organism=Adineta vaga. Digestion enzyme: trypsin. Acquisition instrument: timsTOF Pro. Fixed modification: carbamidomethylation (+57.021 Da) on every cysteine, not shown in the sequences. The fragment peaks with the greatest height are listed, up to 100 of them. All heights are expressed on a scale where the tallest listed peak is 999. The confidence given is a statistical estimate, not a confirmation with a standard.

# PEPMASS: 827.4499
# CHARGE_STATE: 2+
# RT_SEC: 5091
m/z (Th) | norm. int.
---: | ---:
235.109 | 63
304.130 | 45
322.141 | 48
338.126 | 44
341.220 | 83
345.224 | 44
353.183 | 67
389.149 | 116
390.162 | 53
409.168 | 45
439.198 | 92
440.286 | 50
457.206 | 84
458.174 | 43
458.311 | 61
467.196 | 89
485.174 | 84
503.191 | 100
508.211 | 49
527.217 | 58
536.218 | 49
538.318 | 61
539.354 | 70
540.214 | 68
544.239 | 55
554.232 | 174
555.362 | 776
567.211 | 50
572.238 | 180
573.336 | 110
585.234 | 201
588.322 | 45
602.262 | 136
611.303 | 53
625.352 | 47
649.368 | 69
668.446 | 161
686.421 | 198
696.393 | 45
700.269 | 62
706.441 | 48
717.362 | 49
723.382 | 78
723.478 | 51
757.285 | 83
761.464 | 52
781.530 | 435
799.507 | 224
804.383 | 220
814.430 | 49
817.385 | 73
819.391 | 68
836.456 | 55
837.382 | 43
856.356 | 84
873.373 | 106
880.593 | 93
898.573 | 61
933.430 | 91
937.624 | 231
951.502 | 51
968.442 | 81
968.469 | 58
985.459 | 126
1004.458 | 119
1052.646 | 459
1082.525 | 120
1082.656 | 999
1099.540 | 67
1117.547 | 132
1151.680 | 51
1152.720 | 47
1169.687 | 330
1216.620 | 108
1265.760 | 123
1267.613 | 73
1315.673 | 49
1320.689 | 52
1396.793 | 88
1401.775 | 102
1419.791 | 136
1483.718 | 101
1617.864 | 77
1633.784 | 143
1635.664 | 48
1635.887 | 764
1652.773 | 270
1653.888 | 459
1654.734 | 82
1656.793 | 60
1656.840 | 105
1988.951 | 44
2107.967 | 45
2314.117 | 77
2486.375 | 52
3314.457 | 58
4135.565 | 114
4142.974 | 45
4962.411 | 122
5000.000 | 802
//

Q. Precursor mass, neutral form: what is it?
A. Result 1652.885 Da; calc: (m/z − 1.00728) × 2.

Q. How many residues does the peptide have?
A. A total of 15 residues.

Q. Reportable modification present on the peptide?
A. Negative.

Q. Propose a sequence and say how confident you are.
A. YASYSPSVLIDLVAR
Reliability: 0.99

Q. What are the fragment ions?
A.
mz,ion
345.224,y3+
458.311,y4+
573.336,y5+
686.421,y6+
799.507,y7+
898.573,y8+
1082.656,y10+
1169.687,y11+
1419.791,y13+
235.109,b2+
322.141,b3+
572.238,b5+
968.469,b9+
1151.680,y11-H2O+
1401.775,y13-H2O+
304.130,b3-H2O+
467.196,b4-H2O+
554.232,b5-H2O+
837.382,b8-H2O+
544.239,a5+
1653.888,parent+

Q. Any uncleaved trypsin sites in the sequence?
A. None were missed.

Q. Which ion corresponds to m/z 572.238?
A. Ion: b5+. m/z: 572.238. Corresponds to the first 5 residues (YASYS), charge 1+.

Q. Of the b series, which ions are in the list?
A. b2, b3, b5 and b9.

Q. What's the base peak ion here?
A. m/z 1082.656 is y10+: the last 10 residues (PSVLIDLVAR), charge 1+.